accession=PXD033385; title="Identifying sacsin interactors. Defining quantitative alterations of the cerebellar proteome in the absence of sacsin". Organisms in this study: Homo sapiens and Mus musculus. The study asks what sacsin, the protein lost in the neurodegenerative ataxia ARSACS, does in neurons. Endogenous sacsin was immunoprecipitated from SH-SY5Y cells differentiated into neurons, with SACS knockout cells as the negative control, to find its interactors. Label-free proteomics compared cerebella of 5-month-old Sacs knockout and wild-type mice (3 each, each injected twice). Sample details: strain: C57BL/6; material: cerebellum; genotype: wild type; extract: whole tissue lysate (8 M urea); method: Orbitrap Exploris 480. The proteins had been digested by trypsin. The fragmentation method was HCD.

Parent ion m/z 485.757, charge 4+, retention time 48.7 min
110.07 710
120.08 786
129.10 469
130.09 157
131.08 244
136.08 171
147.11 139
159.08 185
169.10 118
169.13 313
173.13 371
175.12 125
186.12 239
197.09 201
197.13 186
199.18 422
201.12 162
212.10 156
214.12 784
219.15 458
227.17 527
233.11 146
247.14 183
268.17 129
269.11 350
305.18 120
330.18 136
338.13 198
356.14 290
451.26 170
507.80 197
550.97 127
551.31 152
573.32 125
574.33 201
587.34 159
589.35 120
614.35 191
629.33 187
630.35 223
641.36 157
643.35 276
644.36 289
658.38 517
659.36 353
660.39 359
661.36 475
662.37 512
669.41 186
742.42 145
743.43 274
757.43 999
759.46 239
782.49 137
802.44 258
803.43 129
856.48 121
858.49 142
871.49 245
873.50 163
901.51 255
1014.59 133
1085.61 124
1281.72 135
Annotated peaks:
  233.11 y(2)
  802.44 y(7)
  901.51 y(8)
  451.26 y(8) 2+
  1014.59 y(9)
  507.80 y(9) 2+
  573.32 y(10) 2+
  659.36 y(12) 2+
  757.43 y(14) 2+
  550.97 y(15) 3+
  159.08 b(2)
  131.08 a(2)
  338.13 int(SMH-H2O)
  356.14 int(SMH)
  110.07 imm(H)
  551.31 y(15) 3+ 13C
Leading candidate: ASMHPVTAMLVGRDLKVD
Estimated confidence: very strong
Monoisotopic mass: 1939.0019 Da
Share of listed intensity explained: 27%
Bond coverage: 9 of 17
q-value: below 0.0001
From protein: Leukotriene A-4 hydrolase (Lta4h, P24527)
Protein positions: 594-611
Taxon: Mus musculus
Residues whose order the peaks leave open: A1-S2, P5-V6, T7-A8, G12-K16, V17-D18